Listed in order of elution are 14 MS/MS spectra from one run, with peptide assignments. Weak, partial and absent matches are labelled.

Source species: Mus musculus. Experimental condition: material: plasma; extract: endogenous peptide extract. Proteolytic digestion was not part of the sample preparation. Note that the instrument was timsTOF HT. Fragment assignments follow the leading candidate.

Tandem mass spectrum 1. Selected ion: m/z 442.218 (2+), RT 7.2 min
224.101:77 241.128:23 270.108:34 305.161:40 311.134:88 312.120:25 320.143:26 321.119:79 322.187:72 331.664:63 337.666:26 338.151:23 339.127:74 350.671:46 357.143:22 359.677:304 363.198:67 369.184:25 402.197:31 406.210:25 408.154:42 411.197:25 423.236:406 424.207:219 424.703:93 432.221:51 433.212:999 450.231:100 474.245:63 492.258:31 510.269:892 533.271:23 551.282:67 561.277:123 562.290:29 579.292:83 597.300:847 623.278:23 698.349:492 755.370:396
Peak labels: 322.187 [y2 +RF]; 423.236 [y3 +T]; 510.269 [y4 +S]; 597.300 [y5 +S]; 698.349 [y6 +T]; 755.370 [y7 +G]; 359.677 [b7++]; 305.161 [y2-NH3]; 406.210 [y3-NH3]; 492.258 [y4-H2O]; 579.292 [y5-H2O]; 369.184 [y7-H2O++]; 270.108 [b3-NH3]; 357.143 [b4-NH3]; 350.671 [b7-H2O++]; 433.212 [p-H2O++]; 432.221 [SSTR internal]
First choice: QGTSSTRF (99%)
Elemental formula: C36H58N12O14 | Matched intensity: 77% | Measured neutral mass: 882.421 Da

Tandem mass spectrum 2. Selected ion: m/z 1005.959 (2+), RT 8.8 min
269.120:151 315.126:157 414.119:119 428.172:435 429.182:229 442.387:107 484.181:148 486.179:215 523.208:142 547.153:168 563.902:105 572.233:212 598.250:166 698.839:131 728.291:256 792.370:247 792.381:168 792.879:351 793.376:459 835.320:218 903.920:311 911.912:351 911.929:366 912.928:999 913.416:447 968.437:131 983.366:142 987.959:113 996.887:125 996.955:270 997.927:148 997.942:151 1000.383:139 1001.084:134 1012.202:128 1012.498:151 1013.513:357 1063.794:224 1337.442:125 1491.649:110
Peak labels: none
First choice: none found
Measured neutral mass: 2009.903 Da

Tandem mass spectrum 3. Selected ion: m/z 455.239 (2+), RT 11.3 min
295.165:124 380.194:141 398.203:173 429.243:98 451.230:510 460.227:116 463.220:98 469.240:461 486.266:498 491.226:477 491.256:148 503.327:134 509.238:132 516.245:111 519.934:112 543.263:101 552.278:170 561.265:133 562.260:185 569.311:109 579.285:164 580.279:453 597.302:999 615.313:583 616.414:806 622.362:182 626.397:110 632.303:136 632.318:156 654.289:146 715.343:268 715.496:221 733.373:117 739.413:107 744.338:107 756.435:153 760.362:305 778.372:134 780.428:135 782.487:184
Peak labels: 295.165 [y2 +YL]; 622.362 [y5 +KAQ]; 780.428 [y7 +GT]; 615.313 [b6]; 778.372 [b7 +Y]; 398.203 [b4-H2O]; 469.240 [b5-H2O]; 597.302 [b6-H2O]; 760.362 [b7-H2O]
First choice: EGTKAQYL (90%)
Elemental formula: C40H64N10O14 | Matched intensity: 33% | Protein match: CCR4-NOT transcription complex subunit 3 (Cnot3, Q8K0V4) | Organism: Mus musculus | Measured neutral mass: 908.463 Da

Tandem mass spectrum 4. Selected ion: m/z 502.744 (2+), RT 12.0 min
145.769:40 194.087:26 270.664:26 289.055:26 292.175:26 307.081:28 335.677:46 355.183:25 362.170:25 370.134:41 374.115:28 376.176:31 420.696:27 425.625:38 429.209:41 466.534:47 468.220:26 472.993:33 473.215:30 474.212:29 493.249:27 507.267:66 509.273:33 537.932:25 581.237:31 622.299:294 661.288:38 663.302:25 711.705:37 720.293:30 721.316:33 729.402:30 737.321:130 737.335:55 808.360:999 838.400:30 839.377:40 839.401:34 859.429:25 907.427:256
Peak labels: 507.267 [y4]; 622.299 [y5 +D]; 737.321 [y6 +D]; 808.360 [y7 +A]; 907.427 [y8 +V]; 839.401 [b8]; 720.293 [y6-NH3]; 376.176 [b7-NH3++]
First choice: PVADDRNAF (99%)
Elemental formula: C43H65N13O15 | Matched intensity: 64% | Protein match: Acidic mammalian chitinase (Chia, Q91XA9) | Organism: Mus musculus | Measured neutral mass: 1003.473 Da

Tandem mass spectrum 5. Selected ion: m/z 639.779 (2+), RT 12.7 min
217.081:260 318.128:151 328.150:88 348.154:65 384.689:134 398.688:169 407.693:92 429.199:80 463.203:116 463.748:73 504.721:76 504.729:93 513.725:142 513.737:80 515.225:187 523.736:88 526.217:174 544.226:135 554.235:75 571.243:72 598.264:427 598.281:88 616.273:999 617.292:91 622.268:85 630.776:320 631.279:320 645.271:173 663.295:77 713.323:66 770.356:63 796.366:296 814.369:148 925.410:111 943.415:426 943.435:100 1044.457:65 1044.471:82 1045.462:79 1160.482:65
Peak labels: 663.295 [y6]; 515.225 [b4]; 616.273 [b5 +T]; 713.323 [b6 +P]; 814.369 [b7 +T]; 407.693 [b7++]; 943.415 [b8 +E]; 1044.457 [b9 +T]; 217.081 [y2-H2O]; 318.128 [y3-H2O]; 645.271 [y6-H2O]; 598.264 [b5-H2O]; 796.366 [b7-H2O]; 398.688 [b7-H2O++]; 925.410 [b8-H2O]; 463.203 [b8-H2O++]; 513.725 [b9-H2O++]; 571.243 [b10-H2O++]; 630.776 [p-H2O++]; 328.150 [PTE internal]; 429.199 [TPTE internal]; 544.226 [PTETD internal]; 631.279 [p-H2O++ 13C]; 1045.462 [b9 13C]
First choice: HTEFTPTETDT (95%)
Elemental formula: C54H79N13O23 | Matched intensity: 78% | Protein match: Beta-2-microglobulin (B2m, P01887) | Organism: Mus musculus | Measured neutral mass: 1277.543 Da

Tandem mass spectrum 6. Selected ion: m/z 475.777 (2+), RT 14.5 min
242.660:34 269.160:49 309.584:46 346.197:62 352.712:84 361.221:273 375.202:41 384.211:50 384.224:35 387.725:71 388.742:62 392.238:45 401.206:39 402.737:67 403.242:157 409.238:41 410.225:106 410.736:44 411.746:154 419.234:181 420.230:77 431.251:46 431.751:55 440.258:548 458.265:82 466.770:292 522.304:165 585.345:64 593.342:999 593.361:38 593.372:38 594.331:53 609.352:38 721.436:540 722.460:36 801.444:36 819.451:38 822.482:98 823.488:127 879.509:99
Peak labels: 522.304 [y4]; 593.342 [y5 +A]; 721.436 [y6 +K]; 361.221 [y6++]; 822.482 [y7 +T]; 411.746 [y7++]; 879.509 [y8 +G]; 440.258 [y8++]; 585.345 [b6]; 819.451 [b8 +FS]; 410.225 [b8++]; 352.712 [y6-NH3++]; 402.737 [y7-H2O++]; 431.251 [y8-H2O++]; 801.444 [b8-H2O]; 466.770 [p-H2O++]
First choice: AGTKARFSL (98%)
Elemental formula: C42H71N13O12 | Matched intensity: 71% | Protein match: Protein-glutamine gamma-glutamyltransferase 2 (Tgm2, P21981) | Organism: Mus musculus | Measured neutral mass: 949.539 Da

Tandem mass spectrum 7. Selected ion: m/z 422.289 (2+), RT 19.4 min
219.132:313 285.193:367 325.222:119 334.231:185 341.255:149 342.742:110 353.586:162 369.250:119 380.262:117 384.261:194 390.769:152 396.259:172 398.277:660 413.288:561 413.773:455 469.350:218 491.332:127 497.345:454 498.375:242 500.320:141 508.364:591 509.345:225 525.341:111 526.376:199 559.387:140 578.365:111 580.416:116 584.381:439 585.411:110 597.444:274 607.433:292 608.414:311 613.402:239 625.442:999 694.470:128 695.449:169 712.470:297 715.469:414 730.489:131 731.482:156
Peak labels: 219.132 [y2 +SI]; 559.387 [y5 +KLV]; 715.469 [y7 +GV]; 285.193 [b3 +KGV]; 413.288 [b4 +K]; 526.376 [b5 +L]; 625.442 [b6 +V]; 712.470 [b7 +S]; 396.259 [b4-NH3]; 508.364 [b5-H2O]; 509.345 [b5-NH3]; 607.433 [b6-H2O]; 608.414 [b6-NH3]; 694.470 [b7-H2O]; 695.449 [b7-NH3]; 498.375 [a5]; 597.444 [a6]; 413.773 [p-NH3++]; 341.255 [VKL internal]; 398.277 [GVKL internal]
First choice: KGVKLVSI (95%)
Elemental formula: C39H74N10O10 | Matched intensity: 66% | Measured neutral mass: 842.563 Da

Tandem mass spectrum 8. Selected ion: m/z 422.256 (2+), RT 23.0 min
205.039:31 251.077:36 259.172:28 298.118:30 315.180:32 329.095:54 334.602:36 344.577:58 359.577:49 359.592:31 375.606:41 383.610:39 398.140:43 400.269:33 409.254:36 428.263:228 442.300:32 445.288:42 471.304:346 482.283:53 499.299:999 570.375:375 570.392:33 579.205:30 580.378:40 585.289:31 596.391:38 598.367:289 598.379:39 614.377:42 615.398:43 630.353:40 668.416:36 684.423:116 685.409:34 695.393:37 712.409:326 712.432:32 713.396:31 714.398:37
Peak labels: 315.180 [b3 +RGT]; 428.263 [b4 +L]; 499.299 [b5 +A]; 598.367 [b6 +V]; 712.409 [b7 +N]; 695.393 [b7-NH3]; 400.269 [a4]; 471.304 [a5]; 570.375 [a6]
First choice: RGTLAVNI (80%)
Measured neutral mass: 842.497 Da

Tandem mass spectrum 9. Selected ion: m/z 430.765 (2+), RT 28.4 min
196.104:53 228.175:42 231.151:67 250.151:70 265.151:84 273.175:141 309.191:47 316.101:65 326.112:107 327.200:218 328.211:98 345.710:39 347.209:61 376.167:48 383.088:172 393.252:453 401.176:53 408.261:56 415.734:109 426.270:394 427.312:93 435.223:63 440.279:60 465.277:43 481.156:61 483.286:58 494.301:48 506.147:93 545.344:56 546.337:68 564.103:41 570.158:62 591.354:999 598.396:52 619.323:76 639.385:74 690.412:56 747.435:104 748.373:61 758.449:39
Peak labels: 265.151 [y2 +VF]; 393.252 [y3 +K]; 494.301 [y4 +T]; 591.354 [y5 +P]; 690.412 [y6 +V]; 345.710 [y6++]; 747.435 [y7 +G]; 309.191 [PTK-H2O internal]; 327.200 [PTK internal]; 426.270 [VPTK internal]
First choice: IGVPTKVF (60%); alternatively LGLAQLVF (25%); alternatively LGGAAIIVF (5%)
Measured neutral mass: 859.515 Da

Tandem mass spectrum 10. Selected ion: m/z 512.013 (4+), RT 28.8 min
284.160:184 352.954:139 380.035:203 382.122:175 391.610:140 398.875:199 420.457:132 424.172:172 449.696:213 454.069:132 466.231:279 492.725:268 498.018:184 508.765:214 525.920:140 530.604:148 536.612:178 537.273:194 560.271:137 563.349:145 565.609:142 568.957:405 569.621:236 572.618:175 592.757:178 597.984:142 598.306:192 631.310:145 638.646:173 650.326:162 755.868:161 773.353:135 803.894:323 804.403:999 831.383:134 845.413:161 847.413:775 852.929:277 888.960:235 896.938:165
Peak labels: none
First choice: no reliable match
Measured neutral mass: 2044.023 Da

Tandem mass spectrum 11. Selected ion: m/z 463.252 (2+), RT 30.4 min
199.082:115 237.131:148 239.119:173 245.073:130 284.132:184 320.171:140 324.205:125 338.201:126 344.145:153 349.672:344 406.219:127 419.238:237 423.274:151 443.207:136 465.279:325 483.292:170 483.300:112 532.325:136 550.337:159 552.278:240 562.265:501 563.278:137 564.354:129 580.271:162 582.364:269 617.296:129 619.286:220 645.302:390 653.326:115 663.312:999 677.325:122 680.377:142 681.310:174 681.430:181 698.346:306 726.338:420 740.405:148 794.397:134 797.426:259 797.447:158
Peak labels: 483.292 [y4]; 582.364 [y5 +V]; 681.430 [y6 +V]; 245.073 [b2 +ED]; 344.145 [b3 +V]; 443.207 [b4 +V]; 580.271 [b5 +H]; 681.310 [b6 +T]; 794.397 [b7 +L]; 465.279 [y4-H2O]; 564.354 [y5-H2O]; 562.265 [b5-H2O]; 663.312 [b6-H2O]; 552.278 [a5]; 653.326 [a6]
First choice: EDVVHTLL (95%)
Elemental formula: C41H68N10O14 | Matched intensity: 45% | Protein match: Protein Jumonji (Jarid2, Q62315) | Organism: Mus musculus | Measured neutral mass: 924.489 Da

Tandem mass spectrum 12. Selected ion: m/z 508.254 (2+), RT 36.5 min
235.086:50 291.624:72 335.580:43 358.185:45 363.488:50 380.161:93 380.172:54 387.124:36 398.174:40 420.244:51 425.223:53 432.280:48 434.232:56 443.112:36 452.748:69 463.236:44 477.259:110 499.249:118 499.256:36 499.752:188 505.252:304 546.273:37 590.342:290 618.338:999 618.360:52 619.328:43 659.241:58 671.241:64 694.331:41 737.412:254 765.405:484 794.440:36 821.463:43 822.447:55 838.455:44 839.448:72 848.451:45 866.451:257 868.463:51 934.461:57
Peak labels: 398.174 [y3 +FTM]; 358.185 [b4]; 505.252 [b5 +F]; 618.338 [b6 +L]; 765.405 [b7 +F]; 866.451 [b8 +T]; 380.161 [y3-H2O]; 477.259 [a5]; 590.342 [a6]; 737.412 [a7]; 838.455 [a8]; 499.249 [p-H2O++]
First choice: RGGSFLFTM (95%)
Elemental formula: C46H70N12O12S | Matched intensity: 66% | Protein match: Antigen peptide transporter 2 (Tap2, P36371) | Organism: Mus musculus | Measured neutral mass: 1014.493 Da

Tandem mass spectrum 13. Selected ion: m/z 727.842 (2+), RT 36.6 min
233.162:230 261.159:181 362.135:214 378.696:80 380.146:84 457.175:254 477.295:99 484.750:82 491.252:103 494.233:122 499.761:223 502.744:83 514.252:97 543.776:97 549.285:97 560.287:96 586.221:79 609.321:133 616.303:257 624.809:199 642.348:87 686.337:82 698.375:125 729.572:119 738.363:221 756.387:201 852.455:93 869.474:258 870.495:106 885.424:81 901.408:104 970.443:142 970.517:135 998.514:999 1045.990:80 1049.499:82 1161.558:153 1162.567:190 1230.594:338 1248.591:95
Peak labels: 457.175 [y4]; 586.221 [y5 +E]; 261.159 [b2 +FI]; 642.348 [b5 +MIH]; 756.387 [b6 +N]; 378.696 [b6++]; 869.474 [b7 +L]; 998.514 [b8 +E]; 499.761 [b8++]; 1161.558 [b9 +Y]; 1248.591 [b10 +S]; 624.809 [b10++]; 738.363 [b6-H2O]; 852.455 [b7-NH3]; 491.252 [b8-NH3++]; 1230.594 [b10-H2O]; 616.303 [b10-NH3++]; 233.162 [a2]; 970.517 [a8]; 362.135 [EYS-H2O internal]; 380.146 [EYS internal]; 494.233 [HNLE internal]; 1162.567 [b9 13C]
First choice: FIMIHNLEYSMG (95%)
Elemental formula: C66H99N15O18S2 | Matched intensity: 74% | Protein match: Cathepsin S (Ctss, O70370) | Organism: Mus musculus | Measured neutral mass: 1453.669 Da

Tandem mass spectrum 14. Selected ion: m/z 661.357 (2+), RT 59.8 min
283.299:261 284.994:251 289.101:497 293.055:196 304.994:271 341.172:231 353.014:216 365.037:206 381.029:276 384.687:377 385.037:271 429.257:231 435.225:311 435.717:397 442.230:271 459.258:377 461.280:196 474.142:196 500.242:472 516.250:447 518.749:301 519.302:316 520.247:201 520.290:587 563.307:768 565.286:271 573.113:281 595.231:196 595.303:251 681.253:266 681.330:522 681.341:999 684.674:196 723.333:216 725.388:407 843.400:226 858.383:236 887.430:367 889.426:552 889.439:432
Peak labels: none
First choice: not identified
Measured neutral mass: 1320.699 Da